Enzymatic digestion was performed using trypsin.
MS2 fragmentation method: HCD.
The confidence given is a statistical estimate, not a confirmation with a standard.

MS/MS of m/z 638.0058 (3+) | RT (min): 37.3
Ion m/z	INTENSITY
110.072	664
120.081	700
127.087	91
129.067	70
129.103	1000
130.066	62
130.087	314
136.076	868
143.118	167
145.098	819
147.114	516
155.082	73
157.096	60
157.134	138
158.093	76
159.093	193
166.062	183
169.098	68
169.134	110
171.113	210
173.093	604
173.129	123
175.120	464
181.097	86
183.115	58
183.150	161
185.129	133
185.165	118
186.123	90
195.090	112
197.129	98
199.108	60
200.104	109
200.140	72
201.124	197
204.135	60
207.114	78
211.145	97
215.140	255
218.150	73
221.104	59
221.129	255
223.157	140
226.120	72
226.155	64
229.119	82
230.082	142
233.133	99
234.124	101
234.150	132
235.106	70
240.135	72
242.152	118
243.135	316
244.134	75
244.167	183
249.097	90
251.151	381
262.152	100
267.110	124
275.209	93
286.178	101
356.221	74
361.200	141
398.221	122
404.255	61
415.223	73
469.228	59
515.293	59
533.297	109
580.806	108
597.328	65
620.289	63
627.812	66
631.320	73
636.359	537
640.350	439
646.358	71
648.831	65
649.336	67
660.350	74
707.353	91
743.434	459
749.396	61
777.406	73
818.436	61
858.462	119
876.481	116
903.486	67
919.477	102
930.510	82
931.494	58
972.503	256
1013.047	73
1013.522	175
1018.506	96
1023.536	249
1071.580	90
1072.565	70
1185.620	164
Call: TALELAQNVNDPIEEKK - very strong
Molecular formula: C82H138N22O30
Theoretical neutral mass: 1910.9949 Da
Matched intensity: 30%
Bond coverage: 12 of 16
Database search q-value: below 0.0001
Order not fixed by the main ion series: T1-A2, L5-Q7, P12-I13
Assigned peaks:
- 147.114: y1
- 275.209: y2
- 404.255: y3
- 533.297: y4
- 743.434: y6
- 858.462: y7
- 972.503: y8
- 1071.580: y9
- 1185.620: y10
- 173.093: b2
- 286.178: b3
- 415.223: b4
- 129.103: y1-H2O
- 130.087: y1-NH3
- 648.831: y11-NH3^2
- 155.082: b2-H2O
- 145.098: a2
- 356.221: internal-LEL
- 597.328: internal-PIEEK
- 649.336: y11-NH3^2 M+1